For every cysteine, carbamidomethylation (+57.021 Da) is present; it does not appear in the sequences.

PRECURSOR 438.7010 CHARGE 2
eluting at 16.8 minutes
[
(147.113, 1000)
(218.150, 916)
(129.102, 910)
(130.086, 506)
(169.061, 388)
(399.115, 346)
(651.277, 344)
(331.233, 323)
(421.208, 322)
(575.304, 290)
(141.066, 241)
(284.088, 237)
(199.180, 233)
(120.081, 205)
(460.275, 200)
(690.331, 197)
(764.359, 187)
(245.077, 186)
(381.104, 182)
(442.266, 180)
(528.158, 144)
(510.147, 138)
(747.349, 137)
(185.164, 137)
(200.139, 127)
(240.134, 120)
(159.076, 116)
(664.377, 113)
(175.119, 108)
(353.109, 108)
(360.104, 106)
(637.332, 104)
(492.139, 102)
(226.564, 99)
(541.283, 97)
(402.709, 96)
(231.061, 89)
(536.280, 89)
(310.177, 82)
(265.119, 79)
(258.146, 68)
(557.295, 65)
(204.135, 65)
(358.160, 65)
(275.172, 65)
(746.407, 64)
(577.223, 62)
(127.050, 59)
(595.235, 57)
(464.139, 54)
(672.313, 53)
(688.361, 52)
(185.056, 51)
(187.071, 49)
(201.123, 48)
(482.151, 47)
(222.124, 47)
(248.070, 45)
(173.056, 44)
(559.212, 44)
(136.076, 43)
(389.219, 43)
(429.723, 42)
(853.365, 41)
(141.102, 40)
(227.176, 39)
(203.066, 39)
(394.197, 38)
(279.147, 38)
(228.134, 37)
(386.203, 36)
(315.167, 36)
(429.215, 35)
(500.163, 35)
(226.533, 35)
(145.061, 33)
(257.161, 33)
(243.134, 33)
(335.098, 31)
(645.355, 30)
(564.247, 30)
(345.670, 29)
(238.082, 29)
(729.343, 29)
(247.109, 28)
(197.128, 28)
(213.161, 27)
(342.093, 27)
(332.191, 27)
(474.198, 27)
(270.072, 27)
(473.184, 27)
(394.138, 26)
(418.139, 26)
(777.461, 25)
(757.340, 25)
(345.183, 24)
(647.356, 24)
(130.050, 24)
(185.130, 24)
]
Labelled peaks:
147.11,y1 +K
218.15,y2 +A
331.23,y3 +L
460.28,y4 +E
575.30,y5 +D
690.33,y6 +D
345.67,y6^2
747.35,y7 +G
187.07,b2 +EG
129.10,y1-H2O
130.09,y1-NH3
200.14,y2-H2O
201.12,y2-NH3
442.27,y4-H2O
557.30,y5-H2O
279.15,y5-H2O^2
672.31,y6-H2O
729.34,y7-H2O
169.06,b2-H2O
284.09,b3-H2O
399.12,b4-H2O
528.16,b5-H2O
159.08,a2
145.06,int GD-CO
173.06,int GD
185.13,int LA
203.07,int DD-CO
231.06,int DD
243.13,int EL
245.08,int DE
342.09,int DDE-H2O
358.16,int DEL
360.10,int DDE
473.18,int DDEL
Leading candidate: EGDDELAK
Estimated confidence: 99%
PTMs: none | Elemental formula: C35H57N9O17 | Theoretical neutral mass: 875.3872 Da | Precursor mass error: +0.2 ppm | Bonds covered: 7 of 7 | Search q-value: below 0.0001 | Protein's organism: Fervidobacterium pennivorans | Peptide ends: one end was not made by the enzyme | Residues the ladder does not order: none

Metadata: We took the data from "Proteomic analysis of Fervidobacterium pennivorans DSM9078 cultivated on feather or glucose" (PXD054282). Origin (species): Fervidobacterium pennivorans DSM 9078. Sample details: strain: DSM 9078; genome: CP003260. Digestion was done with trypsin. Acquired on Orbitrap Exploris 480.